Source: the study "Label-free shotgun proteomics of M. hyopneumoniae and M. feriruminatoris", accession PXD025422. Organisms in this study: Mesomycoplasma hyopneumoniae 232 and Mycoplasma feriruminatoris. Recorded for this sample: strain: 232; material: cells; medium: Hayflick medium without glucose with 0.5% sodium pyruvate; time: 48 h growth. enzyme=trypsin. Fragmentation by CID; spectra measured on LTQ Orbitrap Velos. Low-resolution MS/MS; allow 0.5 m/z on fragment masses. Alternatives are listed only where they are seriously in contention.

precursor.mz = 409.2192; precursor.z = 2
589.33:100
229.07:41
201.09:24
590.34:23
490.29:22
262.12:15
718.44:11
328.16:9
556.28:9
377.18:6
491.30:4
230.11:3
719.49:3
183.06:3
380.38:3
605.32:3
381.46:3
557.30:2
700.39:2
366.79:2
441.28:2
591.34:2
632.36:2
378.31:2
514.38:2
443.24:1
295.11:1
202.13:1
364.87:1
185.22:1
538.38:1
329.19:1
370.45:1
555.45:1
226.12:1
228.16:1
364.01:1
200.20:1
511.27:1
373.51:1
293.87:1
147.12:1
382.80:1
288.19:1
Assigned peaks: {"262.12": "y2+", "377.18": "y3+", "490.29": "y4+", "589.33": "y5+", "718.44": "y6+", "229.07": "b2+", "328.16": "b3+", "556.28": "b5+", "700.39": "y6-H2O+", "201.09": "a2+", "378.31": "y3+ isotope", "491.30": "y4+ isotope", "557.30": "b5+ isotope", "590.34": "y5+ isotope", "719.49": "y6+ isotope"}
Putative IDs:
1. VEVLDDK: 0.99
Molecular formula: C35H60N8O14 | Calculated monoisotopic mass: 816.4229 Da | Explained intensity: 86% | Bonds covered: 5 of 6 | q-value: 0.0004 | Source protein: ABC transporter ATP binding protein (mhp611, Q5ZZU6)